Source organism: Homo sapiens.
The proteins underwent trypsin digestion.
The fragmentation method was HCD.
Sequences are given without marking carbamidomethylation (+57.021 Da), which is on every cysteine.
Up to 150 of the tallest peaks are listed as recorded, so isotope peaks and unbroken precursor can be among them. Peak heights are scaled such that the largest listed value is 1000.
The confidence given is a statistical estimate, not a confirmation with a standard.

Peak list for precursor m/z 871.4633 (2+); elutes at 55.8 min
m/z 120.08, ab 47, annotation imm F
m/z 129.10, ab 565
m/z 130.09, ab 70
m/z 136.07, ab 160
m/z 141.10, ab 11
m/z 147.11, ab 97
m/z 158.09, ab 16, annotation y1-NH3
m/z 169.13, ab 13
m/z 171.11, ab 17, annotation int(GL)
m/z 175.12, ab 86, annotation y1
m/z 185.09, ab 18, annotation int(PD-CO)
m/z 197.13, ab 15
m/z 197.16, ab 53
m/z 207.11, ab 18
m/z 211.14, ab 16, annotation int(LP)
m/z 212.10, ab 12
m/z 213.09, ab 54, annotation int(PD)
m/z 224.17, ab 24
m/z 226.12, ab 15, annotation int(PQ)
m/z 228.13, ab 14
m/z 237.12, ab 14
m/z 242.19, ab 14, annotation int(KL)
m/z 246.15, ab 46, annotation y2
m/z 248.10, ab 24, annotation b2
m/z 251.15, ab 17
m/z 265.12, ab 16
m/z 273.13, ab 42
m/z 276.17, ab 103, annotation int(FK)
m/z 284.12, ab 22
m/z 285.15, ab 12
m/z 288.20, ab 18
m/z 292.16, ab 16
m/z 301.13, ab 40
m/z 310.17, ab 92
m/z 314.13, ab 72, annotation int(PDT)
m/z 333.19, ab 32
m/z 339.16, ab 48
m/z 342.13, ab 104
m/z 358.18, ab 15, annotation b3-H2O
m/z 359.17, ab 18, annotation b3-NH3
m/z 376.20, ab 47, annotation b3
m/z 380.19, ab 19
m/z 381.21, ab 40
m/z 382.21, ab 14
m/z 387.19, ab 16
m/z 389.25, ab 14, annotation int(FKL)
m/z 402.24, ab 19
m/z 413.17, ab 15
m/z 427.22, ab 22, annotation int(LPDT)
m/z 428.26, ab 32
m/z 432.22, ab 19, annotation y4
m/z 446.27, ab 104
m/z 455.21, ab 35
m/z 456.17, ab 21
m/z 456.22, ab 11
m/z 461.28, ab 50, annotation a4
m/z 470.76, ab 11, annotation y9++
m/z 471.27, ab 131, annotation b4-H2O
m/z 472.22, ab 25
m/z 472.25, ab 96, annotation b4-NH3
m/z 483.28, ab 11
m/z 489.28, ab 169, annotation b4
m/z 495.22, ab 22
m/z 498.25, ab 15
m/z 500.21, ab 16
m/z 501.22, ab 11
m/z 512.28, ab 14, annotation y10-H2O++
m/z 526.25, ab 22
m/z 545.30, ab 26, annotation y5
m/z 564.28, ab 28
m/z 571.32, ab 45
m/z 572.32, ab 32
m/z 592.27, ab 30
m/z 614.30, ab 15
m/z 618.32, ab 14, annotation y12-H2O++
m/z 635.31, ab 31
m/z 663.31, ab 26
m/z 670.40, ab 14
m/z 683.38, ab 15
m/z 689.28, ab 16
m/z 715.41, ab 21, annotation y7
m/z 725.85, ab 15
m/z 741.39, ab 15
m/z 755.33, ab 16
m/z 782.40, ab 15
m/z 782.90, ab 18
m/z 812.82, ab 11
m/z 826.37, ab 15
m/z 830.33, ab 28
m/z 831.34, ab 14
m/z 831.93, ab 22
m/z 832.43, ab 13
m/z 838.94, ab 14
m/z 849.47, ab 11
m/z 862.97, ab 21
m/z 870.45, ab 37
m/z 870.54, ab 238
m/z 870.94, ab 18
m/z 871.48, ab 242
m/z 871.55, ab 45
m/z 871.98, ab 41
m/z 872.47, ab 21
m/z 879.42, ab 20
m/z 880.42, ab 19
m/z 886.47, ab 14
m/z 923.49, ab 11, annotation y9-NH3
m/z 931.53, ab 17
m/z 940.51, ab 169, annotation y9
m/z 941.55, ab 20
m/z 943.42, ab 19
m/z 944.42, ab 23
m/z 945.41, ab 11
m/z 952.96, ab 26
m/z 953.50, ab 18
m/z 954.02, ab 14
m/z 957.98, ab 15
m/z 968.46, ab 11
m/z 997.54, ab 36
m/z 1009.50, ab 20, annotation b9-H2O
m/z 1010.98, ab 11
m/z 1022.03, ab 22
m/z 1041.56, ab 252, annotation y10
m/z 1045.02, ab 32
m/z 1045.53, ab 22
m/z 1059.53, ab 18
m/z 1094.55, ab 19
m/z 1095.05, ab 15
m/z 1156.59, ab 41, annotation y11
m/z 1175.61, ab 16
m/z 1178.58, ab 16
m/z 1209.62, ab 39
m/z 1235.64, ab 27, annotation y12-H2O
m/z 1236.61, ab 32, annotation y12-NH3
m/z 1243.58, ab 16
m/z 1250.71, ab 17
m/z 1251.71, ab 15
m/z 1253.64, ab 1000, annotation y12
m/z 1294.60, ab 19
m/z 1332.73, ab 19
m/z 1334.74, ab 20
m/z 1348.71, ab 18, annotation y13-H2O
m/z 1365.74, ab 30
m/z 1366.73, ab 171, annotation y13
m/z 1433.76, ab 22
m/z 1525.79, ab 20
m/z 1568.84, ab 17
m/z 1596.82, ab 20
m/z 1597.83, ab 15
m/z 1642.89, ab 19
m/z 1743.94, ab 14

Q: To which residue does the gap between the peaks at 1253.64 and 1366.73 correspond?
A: The residue matching the gap of 113.09 is leucine or isoleucine (L/I), residue mass 113.08.

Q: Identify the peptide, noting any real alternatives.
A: [Carbamyl]-GFKLPDTPQGLLGEAR - firm, 99%

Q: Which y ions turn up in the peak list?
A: y1, y2, y4, y5, y7, y9, y10, y11, y12 and y13.

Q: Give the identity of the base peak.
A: The peak at m/z 1253.64 is y12: the last 12 residues (PDTPQGLLGEAR), charge 1+.